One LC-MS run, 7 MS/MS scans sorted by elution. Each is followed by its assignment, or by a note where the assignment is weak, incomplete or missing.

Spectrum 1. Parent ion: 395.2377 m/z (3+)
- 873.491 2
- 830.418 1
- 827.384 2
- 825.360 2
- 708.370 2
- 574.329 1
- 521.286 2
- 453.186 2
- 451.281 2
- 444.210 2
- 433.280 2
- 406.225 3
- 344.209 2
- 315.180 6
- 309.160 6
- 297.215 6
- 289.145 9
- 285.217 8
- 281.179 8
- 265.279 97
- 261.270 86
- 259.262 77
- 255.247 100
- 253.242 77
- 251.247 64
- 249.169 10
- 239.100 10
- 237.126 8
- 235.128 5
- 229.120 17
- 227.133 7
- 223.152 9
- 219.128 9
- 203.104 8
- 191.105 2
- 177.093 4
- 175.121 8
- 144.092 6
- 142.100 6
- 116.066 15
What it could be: no reliable match

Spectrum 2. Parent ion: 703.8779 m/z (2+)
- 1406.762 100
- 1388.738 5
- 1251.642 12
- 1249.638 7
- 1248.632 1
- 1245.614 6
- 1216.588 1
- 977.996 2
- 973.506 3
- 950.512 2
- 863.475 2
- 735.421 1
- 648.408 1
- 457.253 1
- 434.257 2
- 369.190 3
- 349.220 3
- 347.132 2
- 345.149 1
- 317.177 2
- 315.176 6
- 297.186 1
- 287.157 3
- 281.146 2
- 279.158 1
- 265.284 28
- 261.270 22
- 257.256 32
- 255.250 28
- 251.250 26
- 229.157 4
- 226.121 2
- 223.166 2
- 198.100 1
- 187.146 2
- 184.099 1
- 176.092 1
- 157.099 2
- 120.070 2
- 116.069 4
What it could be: no reliable match

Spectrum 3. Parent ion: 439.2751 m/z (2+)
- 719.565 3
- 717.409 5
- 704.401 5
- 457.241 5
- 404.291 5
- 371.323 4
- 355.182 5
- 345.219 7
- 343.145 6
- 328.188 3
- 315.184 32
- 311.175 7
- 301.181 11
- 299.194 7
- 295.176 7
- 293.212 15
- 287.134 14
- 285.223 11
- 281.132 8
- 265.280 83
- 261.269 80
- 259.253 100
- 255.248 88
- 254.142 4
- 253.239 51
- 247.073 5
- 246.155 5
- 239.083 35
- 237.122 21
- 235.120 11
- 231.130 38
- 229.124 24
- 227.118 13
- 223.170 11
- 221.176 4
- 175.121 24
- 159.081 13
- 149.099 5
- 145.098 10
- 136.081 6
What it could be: none found

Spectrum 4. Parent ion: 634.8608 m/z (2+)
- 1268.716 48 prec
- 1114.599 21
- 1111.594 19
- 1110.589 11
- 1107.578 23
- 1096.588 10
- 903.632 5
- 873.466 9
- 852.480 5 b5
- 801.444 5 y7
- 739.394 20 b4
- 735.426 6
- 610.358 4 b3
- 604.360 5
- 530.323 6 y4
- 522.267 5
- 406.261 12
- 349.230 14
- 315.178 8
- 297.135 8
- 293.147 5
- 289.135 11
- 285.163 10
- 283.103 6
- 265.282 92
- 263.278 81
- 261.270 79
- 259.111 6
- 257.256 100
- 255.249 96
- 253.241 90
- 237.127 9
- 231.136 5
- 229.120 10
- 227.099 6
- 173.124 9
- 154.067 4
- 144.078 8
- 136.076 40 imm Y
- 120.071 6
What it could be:
- (tmtpro)-YAAELIER (0.65)
- something unlisted (0.35)

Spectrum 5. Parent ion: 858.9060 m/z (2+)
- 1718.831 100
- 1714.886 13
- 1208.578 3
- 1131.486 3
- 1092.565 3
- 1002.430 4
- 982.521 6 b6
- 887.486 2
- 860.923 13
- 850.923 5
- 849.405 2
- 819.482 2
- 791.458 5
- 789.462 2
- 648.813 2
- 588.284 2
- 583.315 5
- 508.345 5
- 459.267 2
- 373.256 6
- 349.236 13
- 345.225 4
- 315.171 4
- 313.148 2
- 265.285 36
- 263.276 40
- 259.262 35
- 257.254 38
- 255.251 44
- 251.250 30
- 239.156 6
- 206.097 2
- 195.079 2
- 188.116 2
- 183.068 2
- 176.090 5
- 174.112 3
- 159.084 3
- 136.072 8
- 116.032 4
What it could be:
- (tmtpro)-MTISNMEADMNR (0.50)
- something unlisted (0.50)

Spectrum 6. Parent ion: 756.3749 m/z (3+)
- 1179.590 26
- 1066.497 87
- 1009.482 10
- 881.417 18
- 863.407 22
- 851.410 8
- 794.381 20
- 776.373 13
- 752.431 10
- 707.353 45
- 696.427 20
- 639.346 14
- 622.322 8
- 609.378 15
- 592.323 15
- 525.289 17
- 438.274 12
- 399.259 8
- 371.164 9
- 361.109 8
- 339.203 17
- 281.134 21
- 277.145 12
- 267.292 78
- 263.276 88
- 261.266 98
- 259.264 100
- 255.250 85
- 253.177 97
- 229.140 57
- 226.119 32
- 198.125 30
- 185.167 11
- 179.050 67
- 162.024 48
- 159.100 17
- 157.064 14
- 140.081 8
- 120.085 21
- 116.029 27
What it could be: none found

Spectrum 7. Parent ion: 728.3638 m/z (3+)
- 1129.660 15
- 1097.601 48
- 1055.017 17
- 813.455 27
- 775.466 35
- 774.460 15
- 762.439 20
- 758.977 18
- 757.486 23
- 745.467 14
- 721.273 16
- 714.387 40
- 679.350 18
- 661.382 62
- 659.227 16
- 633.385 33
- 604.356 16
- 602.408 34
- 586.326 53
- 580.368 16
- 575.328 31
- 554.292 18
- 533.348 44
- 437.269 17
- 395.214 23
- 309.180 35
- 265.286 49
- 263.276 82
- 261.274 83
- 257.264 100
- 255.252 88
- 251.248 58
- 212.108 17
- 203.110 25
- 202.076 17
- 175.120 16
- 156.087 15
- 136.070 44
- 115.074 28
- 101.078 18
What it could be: none found

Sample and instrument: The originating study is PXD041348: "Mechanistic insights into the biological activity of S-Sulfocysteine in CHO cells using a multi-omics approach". The sample is from Cricetulus griseus. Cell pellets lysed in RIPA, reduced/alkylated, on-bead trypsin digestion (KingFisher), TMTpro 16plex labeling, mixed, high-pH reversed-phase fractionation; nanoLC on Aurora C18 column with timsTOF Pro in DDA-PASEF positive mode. The digesting enzyme was trypsin. Spectrometer: timsTOF Pro.